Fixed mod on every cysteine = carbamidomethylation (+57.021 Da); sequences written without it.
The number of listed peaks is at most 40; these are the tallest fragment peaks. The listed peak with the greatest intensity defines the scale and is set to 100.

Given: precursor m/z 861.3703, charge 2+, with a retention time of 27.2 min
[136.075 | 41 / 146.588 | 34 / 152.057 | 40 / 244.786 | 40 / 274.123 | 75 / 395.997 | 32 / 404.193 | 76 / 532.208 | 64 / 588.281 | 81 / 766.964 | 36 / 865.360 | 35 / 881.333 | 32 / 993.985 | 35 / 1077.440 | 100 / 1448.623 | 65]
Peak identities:
| m/z | ion |
|---|---|
| 404.193 | y3 +PCK |
| 588.281 | y5 +PS |
| 1077.440 | y9 |
| 1448.623 | y12 +EEI |
| 274.123 | b2 +IC |
| 532.208 | b4 +EE |
Call: ICEEINQCSPSPCK
Confidence: 90%
Mods: only the fixed ones; Calculated monoisotopic mass: 1720.7219 Da; Precursor error: +2.4 ppm; Bonds covered: 5 of 13; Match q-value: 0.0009; Precursor neutral mass: 1720.726 Da

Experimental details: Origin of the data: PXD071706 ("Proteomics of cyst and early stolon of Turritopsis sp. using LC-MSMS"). Sample details: organism: Turritopsis sp; material: early stolon; treatment: mechanical injury. The peptides come from proteins digested with trypsin. Peptides were fragmented with HCD and the spectra were recorded on LTQ Orbitrap.